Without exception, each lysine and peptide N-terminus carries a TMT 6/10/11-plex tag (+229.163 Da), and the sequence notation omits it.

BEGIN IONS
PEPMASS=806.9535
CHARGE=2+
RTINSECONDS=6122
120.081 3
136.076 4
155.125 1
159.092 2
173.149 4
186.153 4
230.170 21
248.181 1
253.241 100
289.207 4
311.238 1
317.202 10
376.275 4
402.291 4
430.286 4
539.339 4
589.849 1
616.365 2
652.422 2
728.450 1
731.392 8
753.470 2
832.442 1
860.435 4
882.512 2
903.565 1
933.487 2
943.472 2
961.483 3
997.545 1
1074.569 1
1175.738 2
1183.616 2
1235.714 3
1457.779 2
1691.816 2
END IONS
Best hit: SIWDETLYK - high, 99%
Modified residues: only the fixed ones
Formula: C70[13C]8H119N13[15N]2O21
Error: +0.6 ppm
Share of listed intensity explained: 41%
Backbone bonds with an ion: 8 of 8
Residues whose order the peaks leave open: none
Annotation: y1 = 376.28 | y2 = 539.34 | y3 = 652.42 | y4 = 753.47 | y5 = 882.51 | y6 = 997.55 | y7 = 1183.62 | b1 = 317.20 | b2 = 430.29 | b3 = 616.37 | b4 = 731.39 | b5 = 860.44 | b6 = 961.48 | b7 = 1074.57 | b6-18 = 943.47 | a1 = 289.21 | a2 = 402.29 | a5 = 832.44 | a6 = 933.49 | Y immonium = 136.08 | W immonium = 159.09 | intact tag = 230.17

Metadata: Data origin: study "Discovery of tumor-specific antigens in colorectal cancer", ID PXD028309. Derived from Homo sapiens. The study searches for MHC class I-presented tumor-specific antigens in colorectal cancer using a proteogenomic approach with personalized RNA-seq databases. Immunopeptidomes were profiled from colorectal cancer cell lines (four TMT-multiplexed technical replicates per line) and from patient tumors with matched normal adjacent tissue multiplexed in one run per patient. Sample conditions: material: colon tissue (tumor and matched normal adjacent tissue); clinical group: colorectal cancer patient; extract: MHC class I immunoprecipitation (W6/32); tmt channels: normal adjacent tissue (126) and tumor (127N). Proteins were cut into peptides with trypsin. Run on Orbitrap Exploris 480.